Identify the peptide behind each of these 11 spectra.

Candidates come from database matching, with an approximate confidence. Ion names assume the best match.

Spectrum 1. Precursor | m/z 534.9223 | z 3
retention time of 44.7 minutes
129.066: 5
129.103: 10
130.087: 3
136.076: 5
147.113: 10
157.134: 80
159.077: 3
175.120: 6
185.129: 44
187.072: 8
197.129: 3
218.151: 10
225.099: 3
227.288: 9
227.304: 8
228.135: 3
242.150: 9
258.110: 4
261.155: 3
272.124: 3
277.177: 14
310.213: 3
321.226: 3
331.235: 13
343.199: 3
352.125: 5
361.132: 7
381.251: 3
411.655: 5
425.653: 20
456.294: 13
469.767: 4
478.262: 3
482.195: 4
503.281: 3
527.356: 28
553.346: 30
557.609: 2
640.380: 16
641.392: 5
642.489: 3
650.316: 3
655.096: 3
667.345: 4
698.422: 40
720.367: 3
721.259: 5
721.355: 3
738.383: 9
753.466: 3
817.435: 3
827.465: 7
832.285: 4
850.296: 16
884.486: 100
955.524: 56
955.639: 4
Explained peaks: 175.120 [y1]; 225.099 [b2]; 277.177 [y5^2]; 352.125 [b6-18^2]; 361.132 [b6^2]; 425.653 [b7^2]; 456.294 [y4]; 482.195 [b8^2]; 553.346 [y5]; 640.380 [y6]; 721.259 [b6]; 753.466 [y7]; 832.285 [b7-18]; 850.296 [b7]
Likeliest peptide: HSHEDDELSPPALR
Probability correct: 99%
Close rivals: none in contention
Mods: none | Calculated mass: 1601.7434 Da | Error: +1.0 ppm | Share of listed intensity explained: 21% | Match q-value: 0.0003

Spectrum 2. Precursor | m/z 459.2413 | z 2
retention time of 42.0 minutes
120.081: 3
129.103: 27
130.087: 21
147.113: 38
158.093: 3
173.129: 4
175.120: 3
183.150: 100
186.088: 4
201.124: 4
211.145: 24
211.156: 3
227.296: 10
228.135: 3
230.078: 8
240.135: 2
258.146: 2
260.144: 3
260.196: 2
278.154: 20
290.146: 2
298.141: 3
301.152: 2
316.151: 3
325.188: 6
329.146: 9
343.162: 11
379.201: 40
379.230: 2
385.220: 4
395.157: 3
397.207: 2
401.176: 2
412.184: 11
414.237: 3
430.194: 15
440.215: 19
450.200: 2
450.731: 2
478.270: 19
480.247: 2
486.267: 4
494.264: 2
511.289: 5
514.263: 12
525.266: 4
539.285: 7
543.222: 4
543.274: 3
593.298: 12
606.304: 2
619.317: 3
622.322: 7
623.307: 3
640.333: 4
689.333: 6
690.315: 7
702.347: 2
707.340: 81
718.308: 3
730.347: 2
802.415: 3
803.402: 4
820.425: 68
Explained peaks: 129.103 [y1-18]; 130.087 [y1-17]; 147.113 [y1]; 173.129 [internal VT-28]; 183.150 [a2]; 201.124 [internal VT]; 211.145 [b2]; 228.135 [internal LN]; 230.078 [internal ND]; 260.144 [y2-18]; 278.154 [y2]; 298.141 [internal DVT-18]; 316.151 [internal DVT]; 325.188 [b3]; 329.146 [internal NDV]; 343.162 [internal LND]; 379.201 [y3]; 430.194 [internal NDVT]; 440.215 [b4]; 450.731 [prec-17^2]; 478.270 [y4]; 511.289 [a5]; 539.285 [b5]; 593.298 [y5]; 622.322 [b6-18]; 623.307 [b6-17]; 640.333 [b6]; 689.333 [y6-18]; 690.315 [y6-17]; 707.340 [y6]; 802.415 [y7-18]; 803.402 [y7-17]; 820.425 [y7]
Likeliest peptide: PLNDVTMK
Probability correct: 90%
Close rivals: none in contention
Mods: none | Calculated mass: 916.4688 Da | Error: -0.8 ppm | Share of listed intensity explained: 84%

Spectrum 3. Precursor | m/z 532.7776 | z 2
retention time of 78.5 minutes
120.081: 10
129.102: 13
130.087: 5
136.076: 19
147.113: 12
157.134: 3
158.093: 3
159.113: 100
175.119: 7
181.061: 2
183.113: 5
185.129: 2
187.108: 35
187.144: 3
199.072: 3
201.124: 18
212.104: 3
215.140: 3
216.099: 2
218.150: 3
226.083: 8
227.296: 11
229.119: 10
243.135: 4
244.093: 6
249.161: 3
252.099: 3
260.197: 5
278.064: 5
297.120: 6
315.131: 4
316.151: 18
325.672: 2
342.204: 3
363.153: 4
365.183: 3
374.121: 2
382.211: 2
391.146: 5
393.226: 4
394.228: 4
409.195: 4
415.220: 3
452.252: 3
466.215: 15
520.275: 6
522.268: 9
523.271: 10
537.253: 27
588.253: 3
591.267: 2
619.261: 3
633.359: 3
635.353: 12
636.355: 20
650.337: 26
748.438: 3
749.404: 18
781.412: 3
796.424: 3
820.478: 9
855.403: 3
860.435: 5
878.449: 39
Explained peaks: 129.102 [y1-18]; 130.087 [y1-17]; 147.113 [y1]; 157.134 [internal IA-28]; 159.113 [a2]; 185.129 [internal IA]; 187.108 [b2]; 201.124 [internal VE-28]; 229.119 [internal VE]; 260.197 [y2]; 278.064 [internal AGC(mmts)]; 316.151 [b3]; 325.672 [y6^2]; 342.204 [internal EVI]; 391.146 [internal IAGC(mmts)]; 409.195 [y3]; 415.220 [b4]; 466.215 [y4]; 537.253 [y5]; 650.337 [y6]; 749.404 [y7]; 860.435 [y8-18]; 878.449 [y8]
Likeliest peptide: SVEVIAGC(mmts)LK
Probability correct: 99%
Close rivals: none in contention
Mods: methylthio (MMTS) blocking on C8 | Calculated mass: 1063.5406 Da | Error: +0.1 ppm | Share of listed intensity explained: 63% | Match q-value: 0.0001

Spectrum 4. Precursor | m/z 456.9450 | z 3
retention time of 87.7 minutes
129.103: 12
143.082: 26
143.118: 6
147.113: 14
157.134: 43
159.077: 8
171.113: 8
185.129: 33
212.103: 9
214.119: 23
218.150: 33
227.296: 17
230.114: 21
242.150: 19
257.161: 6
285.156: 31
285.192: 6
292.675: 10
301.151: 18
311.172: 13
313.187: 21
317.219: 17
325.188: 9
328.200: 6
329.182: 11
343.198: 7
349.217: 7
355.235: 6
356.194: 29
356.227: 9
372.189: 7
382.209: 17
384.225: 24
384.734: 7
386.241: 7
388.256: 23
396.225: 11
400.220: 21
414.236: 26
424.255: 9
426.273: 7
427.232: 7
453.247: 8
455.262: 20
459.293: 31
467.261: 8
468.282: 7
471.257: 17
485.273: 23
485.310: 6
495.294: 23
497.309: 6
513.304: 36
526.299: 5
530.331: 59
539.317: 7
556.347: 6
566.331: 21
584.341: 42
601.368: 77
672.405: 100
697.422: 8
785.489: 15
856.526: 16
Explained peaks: 129.103 [y1-18]; 143.082 [internal AA]; 143.118 [internal AV-28]; 147.113 [y1]; 157.134 [a2]; 159.077 [internal AS]; 171.113 [internal AV]; 185.129 [b2]; 212.103 [internal ASA-18]; 214.119 [internal AAA]; 218.150 [y2]; 230.114 [internal ASA]; 242.150 [internal AAV]; 285.156 [internal AAAA]; 292.675 [y7-17^2]; 301.151 [internal ASAA]; 313.187 [internal AAVA]; 317.219 [y3]; 325.188 [b4-18]; 329.182 [internal SAAV]; 343.198 [b4]; 355.235 [internal AVAI]; 384.734 [y9-17^2]; 386.241 [a5]; 388.256 [y4]; 396.225 [b5-18]; 414.236 [b5]; 459.293 [y5]; 485.310 [a6]; 495.294 [b6-18]; 513.304 [b6]; 530.331 [y6]; 556.347 [a7]; 566.331 [b7-18]; 584.341 [b7]; 601.368 [y7]; 672.405 [y8]; 697.422 [b8]; 785.489 [y9]; 856.526 [y10]
Likeliest peptide: LASAAVAIAAAAAVAK
Probability correct: 99%
Close rivals: none in contention
Mods: none | Calculated mass: 1367.8136 Da | Error: -0.3 ppm | Share of listed intensity explained: 76% | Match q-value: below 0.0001

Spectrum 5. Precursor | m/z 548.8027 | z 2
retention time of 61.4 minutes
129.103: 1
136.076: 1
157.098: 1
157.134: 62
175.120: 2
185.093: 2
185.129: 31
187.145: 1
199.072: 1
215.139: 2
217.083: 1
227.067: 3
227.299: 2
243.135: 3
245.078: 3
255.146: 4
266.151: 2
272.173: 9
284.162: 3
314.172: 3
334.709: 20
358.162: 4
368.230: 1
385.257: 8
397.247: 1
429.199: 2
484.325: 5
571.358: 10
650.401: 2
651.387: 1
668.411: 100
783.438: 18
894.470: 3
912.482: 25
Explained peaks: 157.098 [internal PS-28]; 157.134 [a2]; 175.120 [y1]; 185.093 [internal PS]; 185.129 [b2]; 215.139 [internal LE-28]; 217.083 [internal ED-28]; 227.067 [internal ED-18]; 243.135 [internal LE]; 245.078 [internal ED]; 255.146 [y2-17]; 266.151 [internal PSV-18]; 272.173 [y2]; 284.162 [internal PSV]; 314.172 [b3]; 334.709 [y6^2]; 358.162 [internal LED]; 368.230 [y3-17]; 385.257 [y3]; 397.247 [internal PSVL]; 429.199 [b4]; 484.325 [y4]; 571.358 [y5]; 650.401 [y6-18]; 651.387 [y6-17]; 668.411 [y6]; 783.438 [y7]; 894.470 [y8-18]; 912.482 [y8]
Likeliest peptide: ALEDPSVLPR
Probability correct: 99%
Close rivals: none in contention
Mods: none | Calculated mass: 1095.5924 Da | Error: -1.4 ppm | Share of listed intensity explained: 98% | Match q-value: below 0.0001 | Source protein: Ubiquitin-like modifier-activating enzyme atg7 (ATG7, Q94CD5)

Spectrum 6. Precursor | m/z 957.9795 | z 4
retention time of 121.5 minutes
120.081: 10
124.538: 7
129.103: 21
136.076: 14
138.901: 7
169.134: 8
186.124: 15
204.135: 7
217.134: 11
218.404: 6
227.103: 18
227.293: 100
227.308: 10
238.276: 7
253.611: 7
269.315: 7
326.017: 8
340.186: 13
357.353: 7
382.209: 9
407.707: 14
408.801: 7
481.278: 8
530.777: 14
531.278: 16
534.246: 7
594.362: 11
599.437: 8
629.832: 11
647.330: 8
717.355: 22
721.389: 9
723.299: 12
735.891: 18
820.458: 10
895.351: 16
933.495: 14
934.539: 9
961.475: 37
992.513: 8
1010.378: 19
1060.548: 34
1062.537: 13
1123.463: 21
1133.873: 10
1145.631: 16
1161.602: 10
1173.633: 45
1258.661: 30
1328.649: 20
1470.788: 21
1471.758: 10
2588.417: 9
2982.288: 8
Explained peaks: 120.081 [b2-17^2]; 129.103 [y1-18]; 186.124 [y2-18]; 204.135 [y2]; 340.186 [internal IPE]; 382.209 [internal LPGN]; 407.707 [b8^2]; 481.278 [internal PGNIV]; 530.777 [b10^2]; 531.278 [b10^2 13C]; 594.362 [internal PGNIVI]; 717.355 [b7]; 723.299 [y7]; 895.351 [y9]; 961.475 [b9]; 1010.378 [y10]; 1060.548 [b10]; 1123.463 [y11]; 1145.631 [a11]; 1173.633 [b11]; 1328.649 [y25^2]
Likeliest peptide: RVASSSEPFVIPELPGNIVITEEQIIDGDGESDMGK
Probability correct: 90%
Close rivals: none in contention
Mods: none | Calculated mass: 3827.8775 Da | Error: +3.0 ppm | Share of listed intensity explained: 47% | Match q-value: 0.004

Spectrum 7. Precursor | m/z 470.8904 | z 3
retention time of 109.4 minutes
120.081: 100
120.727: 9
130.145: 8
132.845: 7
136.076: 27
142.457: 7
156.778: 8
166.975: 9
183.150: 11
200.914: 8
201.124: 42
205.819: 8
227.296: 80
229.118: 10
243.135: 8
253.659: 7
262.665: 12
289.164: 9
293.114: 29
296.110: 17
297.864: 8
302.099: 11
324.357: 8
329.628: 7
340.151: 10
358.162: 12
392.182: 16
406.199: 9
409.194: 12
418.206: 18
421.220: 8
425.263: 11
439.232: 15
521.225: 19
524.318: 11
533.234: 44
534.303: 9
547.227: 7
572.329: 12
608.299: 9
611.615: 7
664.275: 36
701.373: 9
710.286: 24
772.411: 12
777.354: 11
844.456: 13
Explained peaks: 136.076 [immonium Y]; 201.124 [a2]; 229.118 [b2]; 289.164 [y2]; 392.182 [b3]; 406.199 [internal LYE]; 418.206 [y3]; 521.225 [b4]; 533.234 [y4]; 664.275 [y5]; 777.354 [y6]
Likeliest peptide: DLYEILMDENR
Probability correct: 99%
Close rivals: none in contention
Mods: none | Calculated mass: 1409.6497 Da | Error: -0.2 ppm | Share of listed intensity explained: 31% | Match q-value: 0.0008

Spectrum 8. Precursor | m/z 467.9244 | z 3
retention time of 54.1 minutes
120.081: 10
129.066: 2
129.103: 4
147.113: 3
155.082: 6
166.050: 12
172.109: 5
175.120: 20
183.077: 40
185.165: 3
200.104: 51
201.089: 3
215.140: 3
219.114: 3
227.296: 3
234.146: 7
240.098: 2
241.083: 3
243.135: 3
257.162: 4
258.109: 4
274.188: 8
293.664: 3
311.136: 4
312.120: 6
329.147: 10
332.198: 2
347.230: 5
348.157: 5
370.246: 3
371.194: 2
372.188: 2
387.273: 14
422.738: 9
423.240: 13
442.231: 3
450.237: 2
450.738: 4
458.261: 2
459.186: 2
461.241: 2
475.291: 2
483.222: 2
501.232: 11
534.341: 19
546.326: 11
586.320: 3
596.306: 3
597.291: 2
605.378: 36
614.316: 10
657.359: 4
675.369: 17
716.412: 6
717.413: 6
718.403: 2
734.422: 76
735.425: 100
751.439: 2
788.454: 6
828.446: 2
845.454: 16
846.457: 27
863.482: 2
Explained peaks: 129.103 [y1-18]; 147.113 [y1]; 234.146 [y2]; 347.230 [y3]; 372.188 [b3]; 458.261 [y4-17]; 475.291 [y4]; 483.222 [b4-18]; 501.232 [b4]; 546.326 [y5]; 586.320 [a5]; 596.306 [b5-18]; 597.291 [b5-17]; 614.316 [b5]; 657.359 [y6-18]; 675.369 [y6]; 788.454 [y7]
Likeliest peptide: DKQEILEAQLSK
Probability correct: 90%
Close rivals: none in contention
Mods: none | Calculated mass: 1400.7511 Da | Error: +0.2 ppm | Share of listed intensity explained: 14% | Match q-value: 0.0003

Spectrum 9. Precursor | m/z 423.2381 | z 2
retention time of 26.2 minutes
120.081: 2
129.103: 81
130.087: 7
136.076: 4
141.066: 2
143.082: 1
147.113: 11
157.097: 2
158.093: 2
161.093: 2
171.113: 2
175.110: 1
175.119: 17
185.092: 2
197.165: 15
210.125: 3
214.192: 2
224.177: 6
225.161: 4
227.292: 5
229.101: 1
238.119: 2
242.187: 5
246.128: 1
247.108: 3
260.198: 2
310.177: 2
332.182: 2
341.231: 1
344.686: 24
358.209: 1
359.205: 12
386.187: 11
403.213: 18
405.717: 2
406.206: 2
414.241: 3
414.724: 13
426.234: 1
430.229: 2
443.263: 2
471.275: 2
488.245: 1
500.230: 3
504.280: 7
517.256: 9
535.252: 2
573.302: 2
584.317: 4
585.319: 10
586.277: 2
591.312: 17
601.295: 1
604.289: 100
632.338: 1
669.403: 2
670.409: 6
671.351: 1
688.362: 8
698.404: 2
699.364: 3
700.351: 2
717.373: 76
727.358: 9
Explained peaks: 158.093 [y1-17]; 175.119 [y1]; 214.192 [a2]; 224.177 [b2-18]; 225.161 [b2-17]; 229.101 [internal PM]; 242.187 [b2]; 386.187 [y3-17]; 403.213 [y3]; 414.724 [prec-17^2]; 426.234 [b4-17]; 443.263 [b4]; 500.230 [y4-17]; 517.256 [y4]; 586.277 [y5-18]; 604.289 [y5]; 671.351 [b6]; 699.364 [y6-18]; 700.351 [y6-17]; 717.373 [y6]
Likeliest peptide: KLSNPMR
Probability correct: 99%
Close rivals: none in contention
Mods: none | Calculated mass: 844.4589 Da | Error: +3.2 ppm | Share of listed intensity explained: 50% | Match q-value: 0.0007

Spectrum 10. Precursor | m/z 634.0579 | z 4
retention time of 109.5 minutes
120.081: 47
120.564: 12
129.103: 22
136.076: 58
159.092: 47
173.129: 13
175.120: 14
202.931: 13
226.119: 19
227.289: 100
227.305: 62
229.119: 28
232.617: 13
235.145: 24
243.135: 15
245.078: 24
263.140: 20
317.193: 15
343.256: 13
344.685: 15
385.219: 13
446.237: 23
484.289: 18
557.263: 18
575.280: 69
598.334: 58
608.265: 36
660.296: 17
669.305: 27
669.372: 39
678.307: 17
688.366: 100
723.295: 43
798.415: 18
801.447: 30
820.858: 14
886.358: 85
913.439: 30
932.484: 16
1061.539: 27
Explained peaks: 120.081 [b2-17^2]; 175.120 [y1]; 229.119 [internal VE]; 243.135 [internal LE]; 245.078 [internal ED]; 317.193 [y3]; 344.685 [y6^2]; 385.219 [b3]; 446.237 [y4]; 484.289 [b4]; 557.263 [y5-18]; 575.280 [y5]; 598.334 [b5]; 669.372 [b6]; 678.307 [b12-18^2]; 688.366 [y6]; 798.415 [b7]; 801.447 [y7]; 913.439 [b8]; 932.484 [y8]; 1061.539 [y9]
Likeliest peptide: RVEVNAEDEETTVEMILEEAAR
Probability correct: 99%
Close rivals: none in contention
Mods: none | Calculated mass: 2532.2014 Da | Error: +0.4 ppm | Share of listed intensity explained: 50% | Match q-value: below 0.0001

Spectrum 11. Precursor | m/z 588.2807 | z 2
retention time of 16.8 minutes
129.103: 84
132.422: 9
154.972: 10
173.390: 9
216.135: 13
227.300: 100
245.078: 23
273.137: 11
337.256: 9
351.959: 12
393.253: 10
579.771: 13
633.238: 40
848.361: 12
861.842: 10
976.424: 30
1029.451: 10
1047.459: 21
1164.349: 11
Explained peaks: 245.078 [y2-18]; 579.771 [prec-17^2]; 633.238 [y6]; 848.361 [y8]; 976.424 [y10]; 1029.451 [y11-18]; 1047.459 [y11]
Likeliest peptide: KAGASKPSADED
Probability correct: 90%
Close rivals: none in contention
Mods: none | Calculated mass: 1174.5466 Da | Error: +0.2 ppm | Share of listed intensity explained: 34% | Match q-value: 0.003 | Source protein: Probable histone H2A.2 (At3g20670, Q9LHQ5)

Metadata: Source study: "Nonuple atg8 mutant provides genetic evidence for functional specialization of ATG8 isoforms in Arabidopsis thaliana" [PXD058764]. Source organism: Arabidopsis thaliana. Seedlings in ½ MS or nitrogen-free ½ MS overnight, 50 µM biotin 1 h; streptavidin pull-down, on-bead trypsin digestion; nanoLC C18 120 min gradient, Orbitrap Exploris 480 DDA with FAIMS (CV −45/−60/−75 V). Sample conditions: strain: Col-0; material: seedlings, 7-day-old; extract: streptavidin pull-down of biotinylated proteins, on-bead trypsin digest. The protease used was trypsin. Which instrument and fragmentation? Orbitrap Exploris 480 and HCD.